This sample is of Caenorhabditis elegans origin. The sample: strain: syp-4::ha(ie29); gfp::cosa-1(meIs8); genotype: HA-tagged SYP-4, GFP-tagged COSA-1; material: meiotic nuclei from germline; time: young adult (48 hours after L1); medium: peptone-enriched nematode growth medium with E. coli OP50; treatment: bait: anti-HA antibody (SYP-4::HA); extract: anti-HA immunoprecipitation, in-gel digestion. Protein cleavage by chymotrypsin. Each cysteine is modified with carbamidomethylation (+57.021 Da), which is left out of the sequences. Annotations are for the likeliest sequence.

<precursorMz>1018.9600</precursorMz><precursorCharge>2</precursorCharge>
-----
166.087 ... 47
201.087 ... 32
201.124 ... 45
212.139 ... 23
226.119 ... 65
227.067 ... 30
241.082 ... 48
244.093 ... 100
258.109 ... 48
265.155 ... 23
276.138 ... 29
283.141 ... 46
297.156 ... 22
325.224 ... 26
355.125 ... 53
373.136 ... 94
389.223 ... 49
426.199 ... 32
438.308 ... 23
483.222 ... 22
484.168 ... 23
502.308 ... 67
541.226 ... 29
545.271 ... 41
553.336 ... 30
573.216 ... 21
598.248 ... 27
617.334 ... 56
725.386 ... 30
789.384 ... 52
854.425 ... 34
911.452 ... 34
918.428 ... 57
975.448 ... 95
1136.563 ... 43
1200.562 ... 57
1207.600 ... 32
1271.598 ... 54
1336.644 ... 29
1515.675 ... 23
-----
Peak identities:
166.087 y1
265.155 y2
276.138 b2
389.223 b3
502.308 b4
617.334 b5
789.384 b7
918.428 b8
975.448 b9
1200.562 b11
1271.598 b12
1515.675 b14
212.139 b2-CH4SO
325.224 b3-CH4SO
438.308 b4-CH4SO
553.336 b5-CH4SO
725.386 b7-CH4SO
854.425 b8-CH4SO
911.452 b9-CH4SO
1136.563 b11-CH4SO
1207.600 b12-CH4SO
1336.644 b13-CH4SO
283.141 internal-GPQ
297.156 internal-PQA
355.125 internal-EDQ-H2O
373.136 internal-EDQ
426.199 internal-PQAE
541.226 internal-PQAED
Candidates, best first: {"KM(ox)IIDGDEGPQAEDQEVF": "99%"}
PTMs: oxidation on M2 | Molecular formula: C86H133N21O34S | Theoretical neutral mass: 2035.9045 Da | Mass error: +0.5 ppm | Backbone bonds with an ion: 12 of 17 | Protein match: Putative rRNA methyltransferase (CELE_H06I04.3, Q9N5N9) | Protein positions: 393-410 | Species: Caenorhabditis elegans | Measured neutral mass: 2035.905 Da | Stretches of unproven order: K1-M2, G6-D7, P10-Q11, E13-D14, Q15-E16